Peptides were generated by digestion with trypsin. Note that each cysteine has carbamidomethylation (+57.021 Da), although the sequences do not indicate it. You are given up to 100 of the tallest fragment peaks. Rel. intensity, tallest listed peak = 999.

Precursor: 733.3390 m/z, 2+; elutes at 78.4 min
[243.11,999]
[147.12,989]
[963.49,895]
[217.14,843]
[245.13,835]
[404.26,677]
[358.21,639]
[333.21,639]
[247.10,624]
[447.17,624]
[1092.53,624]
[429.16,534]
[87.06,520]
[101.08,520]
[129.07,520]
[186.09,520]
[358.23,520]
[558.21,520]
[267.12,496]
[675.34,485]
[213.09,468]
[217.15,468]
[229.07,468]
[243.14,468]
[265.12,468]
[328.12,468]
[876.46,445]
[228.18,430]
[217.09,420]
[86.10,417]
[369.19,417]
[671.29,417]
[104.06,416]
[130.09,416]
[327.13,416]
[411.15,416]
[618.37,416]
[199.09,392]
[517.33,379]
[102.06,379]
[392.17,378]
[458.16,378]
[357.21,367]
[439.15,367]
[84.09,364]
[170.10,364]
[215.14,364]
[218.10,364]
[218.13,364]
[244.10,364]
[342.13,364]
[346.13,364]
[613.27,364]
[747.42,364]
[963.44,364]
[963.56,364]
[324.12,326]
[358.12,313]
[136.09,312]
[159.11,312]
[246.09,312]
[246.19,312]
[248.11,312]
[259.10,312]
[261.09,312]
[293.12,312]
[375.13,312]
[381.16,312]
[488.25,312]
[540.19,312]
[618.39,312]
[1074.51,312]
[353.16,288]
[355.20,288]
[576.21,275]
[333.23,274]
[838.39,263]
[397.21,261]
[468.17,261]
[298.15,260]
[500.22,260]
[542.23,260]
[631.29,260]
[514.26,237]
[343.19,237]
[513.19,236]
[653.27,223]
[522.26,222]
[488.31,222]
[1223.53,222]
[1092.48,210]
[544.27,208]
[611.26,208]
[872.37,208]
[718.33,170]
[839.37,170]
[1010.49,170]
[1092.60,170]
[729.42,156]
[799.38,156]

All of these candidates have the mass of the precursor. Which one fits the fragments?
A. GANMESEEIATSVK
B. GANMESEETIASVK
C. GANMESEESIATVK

GANMESEETIASVK, candidate B. Matched b and y fragment ions: 8 for A, 10 for B and 7 for C.

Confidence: 99%
Fragment ions: y2 (246.19); y3 (333.21); y4 (404.26); y5 (517.33); y6 (618.39); y7 (747.42); y8 (876.46); y9 (963.49); y10 (1092.53); b3 (243.11); y7-H2O (729.42); y10-H2O (1074.51)